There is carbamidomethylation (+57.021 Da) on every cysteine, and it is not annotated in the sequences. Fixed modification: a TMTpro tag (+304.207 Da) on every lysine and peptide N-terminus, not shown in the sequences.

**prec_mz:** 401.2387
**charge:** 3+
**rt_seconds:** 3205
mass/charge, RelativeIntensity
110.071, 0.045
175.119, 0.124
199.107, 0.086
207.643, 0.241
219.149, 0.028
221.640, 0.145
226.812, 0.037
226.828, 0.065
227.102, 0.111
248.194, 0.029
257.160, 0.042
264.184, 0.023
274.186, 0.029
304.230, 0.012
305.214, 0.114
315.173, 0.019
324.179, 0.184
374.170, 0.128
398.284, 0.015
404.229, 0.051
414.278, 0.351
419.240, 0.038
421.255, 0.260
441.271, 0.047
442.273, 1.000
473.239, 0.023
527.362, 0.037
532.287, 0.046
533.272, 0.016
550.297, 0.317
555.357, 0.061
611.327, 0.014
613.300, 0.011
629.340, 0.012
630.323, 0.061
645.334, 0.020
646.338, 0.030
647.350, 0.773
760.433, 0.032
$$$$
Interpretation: HIPEFVR (99%)
Mods: only the fixed ones
Theoretical neutral mass: 1200.6940 Da
Ions assigned: immonium H (110.071), y1 (175.119), internal-PE-CO (199.107), b1++ (221.640), internal-PE (227.102), y2-NH3 (257.160), y2 (274.186), tag ion (305.214), y5-H2O++ (315.173), y5++ (324.179), internal-PEF (374.170), y3-NH3 (404.229), a1 (414.278), y3 (421.255), b1 (442.273), internal-PEFV (473.239), a2 (527.362), y4-H2O (532.287), y4-NH3 (533.272), y4 (550.297), b2 (555.357), y5-H2O (629.340), y5-NH3 (630.323), y5 (647.350), y6 (760.433)

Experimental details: Protease used: trypsin. The mass spectrometer used for acquisition was Orbitrap Fusion Lumos.